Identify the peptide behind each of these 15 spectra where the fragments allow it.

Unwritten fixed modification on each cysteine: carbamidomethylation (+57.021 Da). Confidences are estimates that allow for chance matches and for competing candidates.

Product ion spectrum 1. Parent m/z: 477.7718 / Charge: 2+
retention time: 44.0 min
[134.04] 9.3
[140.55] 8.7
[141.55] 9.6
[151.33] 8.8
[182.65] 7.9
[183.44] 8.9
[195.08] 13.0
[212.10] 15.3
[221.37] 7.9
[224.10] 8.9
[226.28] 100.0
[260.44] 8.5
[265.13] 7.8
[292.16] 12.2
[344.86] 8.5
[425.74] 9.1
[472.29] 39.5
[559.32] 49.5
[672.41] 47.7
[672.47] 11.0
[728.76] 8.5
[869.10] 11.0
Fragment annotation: no assignments
Plausible peptides: not identified
Measured neutral mass: 953.529 Da

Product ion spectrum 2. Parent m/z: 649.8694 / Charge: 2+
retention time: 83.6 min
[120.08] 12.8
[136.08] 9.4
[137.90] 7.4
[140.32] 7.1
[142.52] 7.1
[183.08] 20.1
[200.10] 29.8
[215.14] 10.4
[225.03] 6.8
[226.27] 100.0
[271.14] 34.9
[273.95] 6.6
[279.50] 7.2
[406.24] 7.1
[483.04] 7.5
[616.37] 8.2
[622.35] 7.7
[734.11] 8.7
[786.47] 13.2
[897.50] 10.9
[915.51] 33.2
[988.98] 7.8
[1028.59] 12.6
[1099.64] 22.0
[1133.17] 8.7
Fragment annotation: y5 616.37, y7 +GL 786.47, y8 +E 915.51, y9 +I 1028.59, y10 +A 1099.64, b2 +AQ 200.10, b3 +A 271.14, y8-H2O 897.50, b2-NH3 183.08
Plausible peptides:
#1 AQAIEGLLNLEK (confidence 90%)
Formula: C57H99N15O19
Measured neutral mass: 1297.724 Da
Order not fixed by the main ion series: A1-Q2, G6-L7, L8-K12

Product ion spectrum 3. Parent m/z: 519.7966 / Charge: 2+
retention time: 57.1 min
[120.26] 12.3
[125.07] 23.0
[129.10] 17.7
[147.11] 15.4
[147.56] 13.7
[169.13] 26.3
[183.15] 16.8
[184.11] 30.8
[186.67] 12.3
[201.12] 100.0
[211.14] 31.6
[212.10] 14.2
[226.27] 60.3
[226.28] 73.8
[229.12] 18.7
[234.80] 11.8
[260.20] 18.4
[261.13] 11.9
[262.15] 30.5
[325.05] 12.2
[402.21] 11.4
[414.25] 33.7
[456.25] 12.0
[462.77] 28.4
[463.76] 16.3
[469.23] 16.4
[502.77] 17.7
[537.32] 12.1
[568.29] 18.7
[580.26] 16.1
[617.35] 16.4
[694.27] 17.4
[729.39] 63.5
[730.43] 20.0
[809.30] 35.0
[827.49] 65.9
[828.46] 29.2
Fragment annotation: y1 +K 147.11, y2 +I 260.20, y5 +EEV 617.35, y6 +I 730.43, y7 +P 827.49, y7²⁺ 414.25, y8²⁺ +P 462.77, b2 +NP 212.10, y1-H2O 129.10, a2 184.11, PIEE internal 469.23, PIEEV internal 568.29
Plausible peptides:
#1 NPPIEEVIK (confidence 95%)
Formula: C47H79N11O15
Measured neutral mass: 1037.579 Da
Order not fixed by the main ion series: E5-V7

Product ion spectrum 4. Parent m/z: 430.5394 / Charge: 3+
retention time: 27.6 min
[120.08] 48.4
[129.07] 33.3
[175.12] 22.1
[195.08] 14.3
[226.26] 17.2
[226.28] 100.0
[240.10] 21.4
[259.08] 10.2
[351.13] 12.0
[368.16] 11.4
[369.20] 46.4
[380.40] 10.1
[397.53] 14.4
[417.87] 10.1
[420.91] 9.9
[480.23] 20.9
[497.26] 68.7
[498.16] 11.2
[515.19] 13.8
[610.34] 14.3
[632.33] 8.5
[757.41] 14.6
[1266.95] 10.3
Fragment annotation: y1 +R 175.12, y3 +GH 369.20, y4 +Q 497.26, y5 +I 610.34, y6 +F 757.41, y4-NH3 480.23, b2-H2O 240.10, b3-H2O 368.16, b4-H2O 515.19, imm. F 120.08
Plausible peptides:
#1 EQQM[+15.9949]FIQGHR (confidence 98%)
Formula: C54H84N18O17S
Measured neutral mass: 1288.596 Da
Order not fixed by the main ion series: E1-M4, G8-H9

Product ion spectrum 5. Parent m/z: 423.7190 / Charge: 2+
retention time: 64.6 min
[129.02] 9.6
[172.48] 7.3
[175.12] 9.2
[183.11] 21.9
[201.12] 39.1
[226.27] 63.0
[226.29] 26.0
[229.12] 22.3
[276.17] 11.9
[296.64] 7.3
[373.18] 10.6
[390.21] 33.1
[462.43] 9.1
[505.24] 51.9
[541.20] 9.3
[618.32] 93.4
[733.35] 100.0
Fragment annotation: y1 +R 175.12, y2 +T 276.17, y4 +ND 505.24, y5 +L 618.32, y6 +D 733.35, b2 +LD 229.12, y3-H2O 373.18, a2 201.12
Plausible peptides:
#1 LDLNDTR (confidence 85%)
Formula: C34H59N11O14
Measured neutral mass: 845.423 Da
Order not fixed by the main ion series: N4-D5

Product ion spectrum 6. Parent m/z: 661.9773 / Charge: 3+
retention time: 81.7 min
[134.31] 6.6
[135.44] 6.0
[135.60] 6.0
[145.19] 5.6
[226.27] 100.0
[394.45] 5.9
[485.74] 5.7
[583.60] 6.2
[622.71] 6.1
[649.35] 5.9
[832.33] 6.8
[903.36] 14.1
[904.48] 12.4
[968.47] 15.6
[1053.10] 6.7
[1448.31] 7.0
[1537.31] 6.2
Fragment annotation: y8 968.47, b8 832.33, b9 +A 903.36, y8-CH4SO 904.48
Plausible peptides:
#1 IPMGGTDCALPM[+15.9949]IYATEK (confidence 60%)
Measured neutral mass: 1982.910 Da

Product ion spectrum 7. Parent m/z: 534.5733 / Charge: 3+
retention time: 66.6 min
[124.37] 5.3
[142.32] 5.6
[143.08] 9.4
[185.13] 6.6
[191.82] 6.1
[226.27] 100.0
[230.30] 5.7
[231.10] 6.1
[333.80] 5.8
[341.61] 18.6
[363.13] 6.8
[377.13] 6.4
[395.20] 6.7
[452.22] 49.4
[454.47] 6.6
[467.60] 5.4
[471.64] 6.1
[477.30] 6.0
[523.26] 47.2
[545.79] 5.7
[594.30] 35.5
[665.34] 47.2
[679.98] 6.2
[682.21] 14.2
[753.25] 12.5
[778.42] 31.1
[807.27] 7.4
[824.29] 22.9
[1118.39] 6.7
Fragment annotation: y3 +YGR 395.20, y4 +G 452.22, y5 +A 523.26, y6 +A 594.30, y7 +A 665.34, y8 +L 778.42, b6 682.21, b7 +A 753.25, b8 +A 824.29, b8-NH3 807.27, AA internal 143.08, AL internal 185.13
Plausible peptides:
#1 SDNAM[+15.9949]M[+15.9949]AALAAAGYGR (confidence 99%)
Formula: C64H104N20O24S2
Measured neutral mass: 1600.698 Da
Order not fixed by the main ion series: S1-M6, Y14-R16

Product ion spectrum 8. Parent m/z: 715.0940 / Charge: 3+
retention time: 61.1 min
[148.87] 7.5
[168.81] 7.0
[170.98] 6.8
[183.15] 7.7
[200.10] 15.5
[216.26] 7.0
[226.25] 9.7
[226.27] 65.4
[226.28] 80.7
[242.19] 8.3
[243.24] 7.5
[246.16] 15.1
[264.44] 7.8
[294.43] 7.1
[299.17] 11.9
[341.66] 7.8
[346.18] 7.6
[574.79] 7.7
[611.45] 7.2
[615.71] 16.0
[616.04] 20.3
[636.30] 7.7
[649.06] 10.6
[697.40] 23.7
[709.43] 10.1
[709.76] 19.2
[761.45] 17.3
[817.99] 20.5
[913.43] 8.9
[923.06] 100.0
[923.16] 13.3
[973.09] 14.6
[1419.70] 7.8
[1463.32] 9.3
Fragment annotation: y2 +AR 246.16, y13²⁺ 697.40, y14²⁺ +K 761.45, y15²⁺ +L 817.99, y17²⁺ +PI 923.06, y17³⁺ 615.71, b2 +QA 200.10, b3 +V 299.17, y17³⁺ M+1 616.04
Plausible peptides:
#1 QAVPILKPQRPIVGTGLEAR (confidence 90%)
Formula: C96H167N29O26
Measured neutral mass: 2142.260 Da
Order not fixed by the main ion series: Q1-A2, P4-I5, P8-E18, A19-R20

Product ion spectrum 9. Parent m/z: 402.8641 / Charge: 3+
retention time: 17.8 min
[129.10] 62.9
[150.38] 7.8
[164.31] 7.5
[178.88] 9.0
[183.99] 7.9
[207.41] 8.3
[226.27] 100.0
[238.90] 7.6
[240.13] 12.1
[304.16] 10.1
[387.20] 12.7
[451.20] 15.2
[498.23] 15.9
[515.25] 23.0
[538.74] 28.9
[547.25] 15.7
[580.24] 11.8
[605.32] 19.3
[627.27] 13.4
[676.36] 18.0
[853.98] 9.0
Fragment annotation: y2 +ER 304.16, y3 +M[+15.9949] 451.20, y4 +E 580.24, y8²⁺ 547.25, y3-CH4SO 387.20, y8-CH4SO²⁺ 515.25, y8-NH3²⁺ 538.74
Plausible peptides:
#1 IKEQQEM[+15.9949]ER (confidence 99%)
Formula: C48H83N15O19S
Measured neutral mass: 1205.570 Da
Order not fixed by the main ion series: K2-Q5, E8-R9

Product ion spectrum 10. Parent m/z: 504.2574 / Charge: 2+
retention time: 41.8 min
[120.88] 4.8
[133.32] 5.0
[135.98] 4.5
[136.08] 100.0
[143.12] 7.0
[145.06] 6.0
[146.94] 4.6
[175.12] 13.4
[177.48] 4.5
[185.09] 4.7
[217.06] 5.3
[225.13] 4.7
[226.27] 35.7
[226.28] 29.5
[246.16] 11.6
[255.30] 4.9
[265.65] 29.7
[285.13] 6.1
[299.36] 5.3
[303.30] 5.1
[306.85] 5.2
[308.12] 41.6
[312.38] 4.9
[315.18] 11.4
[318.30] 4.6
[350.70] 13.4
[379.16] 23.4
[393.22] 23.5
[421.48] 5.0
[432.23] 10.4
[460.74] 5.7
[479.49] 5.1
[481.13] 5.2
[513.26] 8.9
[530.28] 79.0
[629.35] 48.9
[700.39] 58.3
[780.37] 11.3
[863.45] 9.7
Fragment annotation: no assignments
Plausible peptides: unassigned
Measured neutral mass: 1006.500 Da

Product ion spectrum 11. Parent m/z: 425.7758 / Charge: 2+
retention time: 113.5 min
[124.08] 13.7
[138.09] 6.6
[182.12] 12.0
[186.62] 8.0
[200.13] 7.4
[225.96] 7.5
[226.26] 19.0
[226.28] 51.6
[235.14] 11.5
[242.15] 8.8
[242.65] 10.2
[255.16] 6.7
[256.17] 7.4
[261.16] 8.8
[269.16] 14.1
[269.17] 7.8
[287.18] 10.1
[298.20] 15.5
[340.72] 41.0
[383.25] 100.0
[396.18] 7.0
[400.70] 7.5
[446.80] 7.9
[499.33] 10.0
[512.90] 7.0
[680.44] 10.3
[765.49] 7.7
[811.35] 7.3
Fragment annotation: no assignments
Plausible peptides: none found
Measured neutral mass: 849.537 Da

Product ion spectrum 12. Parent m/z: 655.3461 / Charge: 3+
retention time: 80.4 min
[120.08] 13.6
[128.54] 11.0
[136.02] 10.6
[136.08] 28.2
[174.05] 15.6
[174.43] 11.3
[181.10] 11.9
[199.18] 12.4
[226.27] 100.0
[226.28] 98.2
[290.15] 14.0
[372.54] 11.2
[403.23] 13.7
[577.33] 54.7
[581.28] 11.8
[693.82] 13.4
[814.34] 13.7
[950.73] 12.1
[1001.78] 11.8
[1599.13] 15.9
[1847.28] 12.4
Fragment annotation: no assignments
Plausible peptides: unidentified
Measured neutral mass: 1963.016 Da

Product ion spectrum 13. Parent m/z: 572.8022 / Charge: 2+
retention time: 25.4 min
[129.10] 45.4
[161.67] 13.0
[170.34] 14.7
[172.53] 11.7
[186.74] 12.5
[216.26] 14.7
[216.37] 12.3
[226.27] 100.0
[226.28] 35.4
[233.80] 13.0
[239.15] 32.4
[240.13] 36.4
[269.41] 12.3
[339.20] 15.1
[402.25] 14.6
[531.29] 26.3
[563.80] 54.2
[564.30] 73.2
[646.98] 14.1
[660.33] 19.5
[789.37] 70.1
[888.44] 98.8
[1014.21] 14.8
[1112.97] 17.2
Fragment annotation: no assignments
Plausible peptides: unidentified
Measured neutral mass: 1143.590 Da

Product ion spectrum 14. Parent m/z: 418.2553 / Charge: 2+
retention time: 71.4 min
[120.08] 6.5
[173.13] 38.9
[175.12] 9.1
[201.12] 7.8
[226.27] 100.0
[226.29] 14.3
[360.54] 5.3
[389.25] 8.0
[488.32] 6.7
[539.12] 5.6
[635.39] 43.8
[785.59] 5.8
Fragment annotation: y1 +R 175.12, y3 +TL 389.25, y4 +V 488.32, y5 +F 635.39, b2 +SL 201.12, a2 173.13, imm. F 120.08
Plausible peptides:
#1 SLFVTLR (confidence 85%)
Formula: C39H66N10O10
Measured neutral mass: 834.496 Da
Order not fixed by the main ion series: S1-L2, T5-L6

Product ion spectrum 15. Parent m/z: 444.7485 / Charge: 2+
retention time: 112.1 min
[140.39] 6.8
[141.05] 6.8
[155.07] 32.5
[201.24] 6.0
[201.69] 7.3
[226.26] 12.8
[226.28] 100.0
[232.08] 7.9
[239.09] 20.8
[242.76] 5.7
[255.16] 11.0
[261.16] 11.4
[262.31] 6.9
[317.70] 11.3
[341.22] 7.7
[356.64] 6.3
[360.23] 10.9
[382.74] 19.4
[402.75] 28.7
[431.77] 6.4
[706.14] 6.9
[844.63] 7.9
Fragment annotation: no assignments
Plausible peptides: no confident match
Measured neutral mass: 887.482 Da

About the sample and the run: The study's record names Synechocystis sp. PCC 6803 and Chlamydomonas reinhardtii. The digest was prepared with trypsin. Fragmentation | HCD.